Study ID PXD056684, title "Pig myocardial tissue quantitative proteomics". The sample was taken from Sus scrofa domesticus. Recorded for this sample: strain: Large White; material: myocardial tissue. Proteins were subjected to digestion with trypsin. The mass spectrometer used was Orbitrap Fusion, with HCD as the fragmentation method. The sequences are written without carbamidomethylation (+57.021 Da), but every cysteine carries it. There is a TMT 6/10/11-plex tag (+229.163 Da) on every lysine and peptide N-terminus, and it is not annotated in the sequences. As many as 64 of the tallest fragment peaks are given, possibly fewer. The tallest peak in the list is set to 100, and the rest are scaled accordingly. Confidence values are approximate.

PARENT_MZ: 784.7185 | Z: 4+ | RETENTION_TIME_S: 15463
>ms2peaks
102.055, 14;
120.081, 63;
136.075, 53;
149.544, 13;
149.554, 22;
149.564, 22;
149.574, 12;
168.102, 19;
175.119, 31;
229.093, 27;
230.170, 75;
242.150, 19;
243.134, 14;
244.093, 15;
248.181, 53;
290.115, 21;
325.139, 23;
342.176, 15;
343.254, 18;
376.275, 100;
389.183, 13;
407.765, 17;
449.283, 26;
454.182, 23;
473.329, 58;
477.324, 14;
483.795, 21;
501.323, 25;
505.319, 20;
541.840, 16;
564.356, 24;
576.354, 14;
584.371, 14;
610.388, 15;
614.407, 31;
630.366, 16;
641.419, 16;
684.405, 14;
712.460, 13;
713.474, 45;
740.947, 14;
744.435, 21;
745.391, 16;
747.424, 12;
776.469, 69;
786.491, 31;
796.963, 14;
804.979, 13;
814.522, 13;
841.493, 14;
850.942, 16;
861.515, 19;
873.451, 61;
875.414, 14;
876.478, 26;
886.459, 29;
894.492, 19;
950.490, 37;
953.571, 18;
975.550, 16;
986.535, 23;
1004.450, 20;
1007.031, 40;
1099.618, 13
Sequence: TGIIVTTSEAVLLQLVADKDHPK
Probability: 0.99
Modifications: only the fixed ones; Molecular formula: C133[13C]12H246N31[15N]3O41; Precursor error: -2.4 ppm; Protein: Isochorismatase domain-containing protein 1 (ISOC1, A0A5G2QNV7); Species: Sus scrofa; Measured neutral mass: 3134.845 Da; Residues whose order the peaks leave open: T1-I3, T7-L12, V16-D18, K19-D20
Annotated peaks:
376.28  y1
473.33  y2
610.39  y3
541.84  y5^2
684.41  y8^2
740.95  y9^2
804.98  y10^2
861.52  y11^2
841.49  y19^3
501.32  b3
614.41  b4
713.47  b5
814.52  b6
102.06  imm E
230.17  intact tag